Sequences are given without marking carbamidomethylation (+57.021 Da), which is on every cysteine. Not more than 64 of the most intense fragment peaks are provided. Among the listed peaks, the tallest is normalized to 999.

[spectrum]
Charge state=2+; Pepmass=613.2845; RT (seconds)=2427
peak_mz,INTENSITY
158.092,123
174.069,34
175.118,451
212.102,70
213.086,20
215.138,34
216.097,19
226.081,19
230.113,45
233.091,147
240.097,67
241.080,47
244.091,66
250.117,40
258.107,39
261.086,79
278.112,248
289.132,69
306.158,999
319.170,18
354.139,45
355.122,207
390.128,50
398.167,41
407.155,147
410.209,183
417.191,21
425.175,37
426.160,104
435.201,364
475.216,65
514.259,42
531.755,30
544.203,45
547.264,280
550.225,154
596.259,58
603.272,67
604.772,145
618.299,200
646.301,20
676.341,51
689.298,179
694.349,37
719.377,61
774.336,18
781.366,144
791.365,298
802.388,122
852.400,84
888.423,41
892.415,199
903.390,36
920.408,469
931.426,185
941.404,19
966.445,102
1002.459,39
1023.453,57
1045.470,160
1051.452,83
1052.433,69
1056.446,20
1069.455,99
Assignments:
175.118 y1
306.158 y2
435.201 y3
550.225 y4
410.209 y6²⁺
531.755 y8²⁺
278.112 b2
407.155 b3
676.341 b5
791.365 b6
920.408 b7
1051.452 b8
158.092 y1-NH3
289.132 y2-NH3
417.191 y3-H2O
689.298 y5-NH3
802.388 y6-NH3
931.426 y7-NH3
1045.470 y8-NH3
261.086 b2-NH3
390.128 b3-NH3
774.336 b6-NH3
903.390 b7-NH3
250.117 a2
892.415 a7
1023.453 a8
604.772 precursor-NH3²⁺
216.097 internal-NE-CO
226.081 internal-NE-H2O
244.091 internal-NE
514.259 internal-EIRD
Match: YNEIRDEMR (99%)
Backbone bonds with an ion: 7 of 8
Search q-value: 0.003
Stretches of unproven order: I4-R5

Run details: The digesting enzyme was trypsin. Mass spectrometer: Q Exactive.